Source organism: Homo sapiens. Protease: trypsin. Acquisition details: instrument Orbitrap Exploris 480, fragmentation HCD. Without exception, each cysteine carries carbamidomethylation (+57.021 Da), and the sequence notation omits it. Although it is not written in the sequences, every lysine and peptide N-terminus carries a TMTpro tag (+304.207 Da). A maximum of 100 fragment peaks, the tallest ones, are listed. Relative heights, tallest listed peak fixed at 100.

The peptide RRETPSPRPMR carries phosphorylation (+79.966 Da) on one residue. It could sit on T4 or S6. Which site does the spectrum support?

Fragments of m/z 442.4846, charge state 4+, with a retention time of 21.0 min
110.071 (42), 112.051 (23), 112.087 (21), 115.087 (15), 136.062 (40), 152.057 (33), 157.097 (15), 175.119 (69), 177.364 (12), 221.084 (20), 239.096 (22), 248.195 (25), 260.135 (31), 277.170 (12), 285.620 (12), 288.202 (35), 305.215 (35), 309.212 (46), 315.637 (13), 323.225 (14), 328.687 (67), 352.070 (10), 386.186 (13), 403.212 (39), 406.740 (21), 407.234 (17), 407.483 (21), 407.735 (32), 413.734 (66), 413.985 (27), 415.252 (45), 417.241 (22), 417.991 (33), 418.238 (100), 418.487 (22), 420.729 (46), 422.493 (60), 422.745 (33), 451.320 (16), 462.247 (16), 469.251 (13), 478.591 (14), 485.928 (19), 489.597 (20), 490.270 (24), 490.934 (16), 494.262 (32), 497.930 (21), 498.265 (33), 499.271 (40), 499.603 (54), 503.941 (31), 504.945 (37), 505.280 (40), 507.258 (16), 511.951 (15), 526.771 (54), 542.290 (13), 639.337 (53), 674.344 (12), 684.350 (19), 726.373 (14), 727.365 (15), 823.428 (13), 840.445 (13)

Evidence: y7²⁺ at 420.729 and y7 at 840.445. Fits T4. Does not fit S6. Modified at T4: RRET(ph)PSPRPMR.

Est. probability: 99%
Explained peaks: 112.09 [imm(R-NH3)] | 175.12 [y1] | 305.22 [tag ion] | 309.21 [b2²⁺] | 328.69 [y5²⁺] | 386.19 [y3-NH3] | 403.21 [y3] | 415.25 [b4-H3PO4²⁺] | 417.99 [p-H3PO4⁴⁺] | 420.73 [y7²⁺] | 462.25 [y8-H3PO4²⁺] | 526.77 [y9-H3PO4²⁺] | 542.29 [y4-NH3] | 639.34 [y5-NH3] | 674.34 [b8-NH3²⁺] | 726.37 [y6-NH3] | 823.43 [y7-NH3] | 840.45 [y7]